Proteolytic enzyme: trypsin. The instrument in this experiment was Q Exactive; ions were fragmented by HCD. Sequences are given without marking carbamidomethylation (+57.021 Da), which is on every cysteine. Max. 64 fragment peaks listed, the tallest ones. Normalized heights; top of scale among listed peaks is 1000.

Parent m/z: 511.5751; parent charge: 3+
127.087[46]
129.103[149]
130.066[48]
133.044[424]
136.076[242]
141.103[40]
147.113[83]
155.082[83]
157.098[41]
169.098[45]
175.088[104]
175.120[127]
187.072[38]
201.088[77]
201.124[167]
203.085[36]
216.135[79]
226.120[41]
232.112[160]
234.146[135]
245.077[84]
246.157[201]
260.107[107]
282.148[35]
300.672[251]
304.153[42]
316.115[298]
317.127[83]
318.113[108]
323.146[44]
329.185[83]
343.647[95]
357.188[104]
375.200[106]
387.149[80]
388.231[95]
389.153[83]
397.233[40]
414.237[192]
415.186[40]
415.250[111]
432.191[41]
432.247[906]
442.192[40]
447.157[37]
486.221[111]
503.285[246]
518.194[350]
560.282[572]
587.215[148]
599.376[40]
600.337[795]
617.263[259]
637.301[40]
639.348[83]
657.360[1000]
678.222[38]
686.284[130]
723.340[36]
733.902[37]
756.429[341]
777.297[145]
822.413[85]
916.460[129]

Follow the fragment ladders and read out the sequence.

Neutral mass 1531.703 Da (precursor m/z 511.5751, 3+).

y series from the C-terminal end, starting value H2O + H+ (19.018):
y1 147.113: +128.095 = K
y2 234.146: +87.033 = S
y4 432.247: +198.101 = maybe P + T; order not shown
y5 503.285: +71.038 = A
y6 600.337: +97.052 = P
y7 657.360: +57.023 = G
y8 756.429: +99.069 = V
y9 916.460: +160.031 = C(+57.02)
Delta (MH+ - last y): 616.25 = an unread stretch

b ions read from the N-terminal end; the starting point is a proton (1.007):
b2 203.085: +202.078 = maybe A + M, or D + S, or T + T; order not shown
b3 318.113: +115.028 = D
b4 447.157: +129.044 = E
b5 518.194: +71.037 = A
b6 617.263: +99.069 = V
b7 777.297: +160.034 = C(+57.02)

Reading, N- to C-terminus: [202.078]DEAVCVGPA[198.101]SK (unresolved stretches are given as masses).

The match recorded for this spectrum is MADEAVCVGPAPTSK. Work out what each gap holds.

202.078 = MA (calculated 202.078)
198.101 = PT (calculated 198.100)
Calculated mass 1531.701 Da; observed 1531.703 Da.

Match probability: 99%
Fragment assignments:
m/z 147.113: y1
m/z 234.146: y2
m/z 432.247: y4
m/z 503.285: y5
m/z 600.337: y6
m/z 300.672: y6^2
m/z 657.360: y7
m/z 329.185: y7^2
m/z 756.429: y8
m/z 916.460: y9
m/z 203.085: b2
m/z 318.113: b3
m/z 447.157: b4
m/z 518.194: b5
m/z 617.263: b6
m/z 777.297: b7
m/z 129.103: y1-18
m/z 216.135: y2-18
m/z 414.237: y4-18
m/z 639.348: y7-18
m/z 175.088: a2
m/z 127.087: int GP-28
m/z 141.103: int PA-28
m/z 155.082: int GP
m/z 157.098: int VG
m/z 169.098: int PA
m/z 187.072: int AD
m/z 201.088: int EA
m/z 226.120: int GPA
m/z 232.112: int VC-28
m/z 245.077: int DE
m/z 260.107: int VC
m/z 316.115: int ADE
m/z 317.127: int CVG
m/z 415.186: int DEAV
m/z 133.044: imm. C(cam)